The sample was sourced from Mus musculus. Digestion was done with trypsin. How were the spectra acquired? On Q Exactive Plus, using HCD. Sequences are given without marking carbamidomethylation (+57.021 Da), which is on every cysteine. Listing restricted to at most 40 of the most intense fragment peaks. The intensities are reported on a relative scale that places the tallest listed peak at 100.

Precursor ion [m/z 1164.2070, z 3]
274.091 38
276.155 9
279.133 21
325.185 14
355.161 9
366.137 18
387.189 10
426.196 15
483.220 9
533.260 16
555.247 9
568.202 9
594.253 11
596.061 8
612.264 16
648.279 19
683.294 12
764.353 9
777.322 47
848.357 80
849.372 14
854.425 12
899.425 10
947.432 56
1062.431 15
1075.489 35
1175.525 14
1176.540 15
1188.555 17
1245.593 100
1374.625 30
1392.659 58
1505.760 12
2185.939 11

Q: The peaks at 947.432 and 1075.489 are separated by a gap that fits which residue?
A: The peaks are 128.057 apart, matching glutamine (Q) with residue mass 128.059.

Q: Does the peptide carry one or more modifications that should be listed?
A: Affirmative: deamidation on N5.

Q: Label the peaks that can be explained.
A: [(276.155, "y2 +EK"), (533.260, "y4 +QE"), (648.279, "y5 +D"), (777.322, "y6 +E"), (848.357, "y7 +A"), (947.432, "y8 +V"), (1075.489, "y9 +Q"), (1188.555, "y10 +L"), (1245.593, "y11 +G"), (1392.659, "y12 +F"), (1505.760, "y13 +L"), (612.264, "b7"), (683.294, "b8 +A"), (1062.431, "b11 +SYE"), (1175.525, "b12 +L"), (1374.625, "b14 +QA"), (387.189, "y3-H2O"), (594.253, "b7-H2O"), (355.161, "AGPE internal"), (426.196, "PEAQ internal")]

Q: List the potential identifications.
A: DAGPN[Deamidated]GVASYELQAGPEAQELFGLQVAEDQEEK
Match probability: 85%

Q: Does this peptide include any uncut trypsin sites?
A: No missed cleavages.

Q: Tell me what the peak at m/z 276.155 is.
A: m/z 276.155 = y2; the last 2 residues (EK), charge 1+.

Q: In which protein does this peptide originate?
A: Protocadherin 1 (Pcdh1, F7BJK1), residues 35 to 67.